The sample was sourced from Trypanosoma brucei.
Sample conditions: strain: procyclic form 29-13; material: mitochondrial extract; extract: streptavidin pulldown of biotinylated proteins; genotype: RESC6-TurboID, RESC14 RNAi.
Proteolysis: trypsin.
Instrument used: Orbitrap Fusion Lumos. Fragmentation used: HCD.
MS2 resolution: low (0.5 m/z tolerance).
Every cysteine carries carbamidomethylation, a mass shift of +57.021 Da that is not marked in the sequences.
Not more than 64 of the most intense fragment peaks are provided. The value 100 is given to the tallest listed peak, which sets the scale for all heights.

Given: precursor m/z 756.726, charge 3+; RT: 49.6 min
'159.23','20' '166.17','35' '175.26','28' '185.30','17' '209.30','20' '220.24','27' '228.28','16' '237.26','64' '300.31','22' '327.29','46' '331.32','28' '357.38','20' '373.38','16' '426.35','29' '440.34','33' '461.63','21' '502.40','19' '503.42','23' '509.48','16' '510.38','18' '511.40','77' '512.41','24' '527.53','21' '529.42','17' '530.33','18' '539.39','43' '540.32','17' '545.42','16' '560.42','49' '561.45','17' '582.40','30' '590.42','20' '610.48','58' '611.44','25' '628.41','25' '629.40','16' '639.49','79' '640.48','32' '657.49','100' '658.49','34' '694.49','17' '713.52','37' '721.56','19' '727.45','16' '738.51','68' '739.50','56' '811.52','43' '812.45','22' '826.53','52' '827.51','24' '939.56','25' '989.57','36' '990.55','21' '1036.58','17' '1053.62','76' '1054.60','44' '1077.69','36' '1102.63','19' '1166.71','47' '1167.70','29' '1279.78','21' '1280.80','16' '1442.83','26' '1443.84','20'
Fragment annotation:
y1 175.26
a2 209.30
b2 237.26
b7^2+ 357.38
y3 373.38
y4 502.40
b5 509.48
y9^2+ 527.53
a6 628.41
y5 639.49
b7 713.52
y7 811.52
y7 isotope 812.45
b8 826.53
b8 isotope 827.51
y8 939.56
b9 989.57
b9 isotope 990.55
y9-NH3 1036.58
y9 1053.62
y9 isotope 1054.60
b10 1102.63
y10 1166.71
y10 isotope 1167.70
y11 1279.78
y11 isotope 1280.80
y12 1442.83
y12 isotope 1443.84
Proposed sequence: VHGTNFGIYLINQGDHEVVR
Posterior probability: 0.99
Other possibilities: none in contention
Elemental formula: C101H154N30O30; Monoisotopic mass: 2267.1447 Da; Share of listed intensity explained: 44%; Backbone bonds with an ion: 13 of 19; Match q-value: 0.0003; Taxon: Trypanosoma brucei; Neutral mass: 2267.156 Da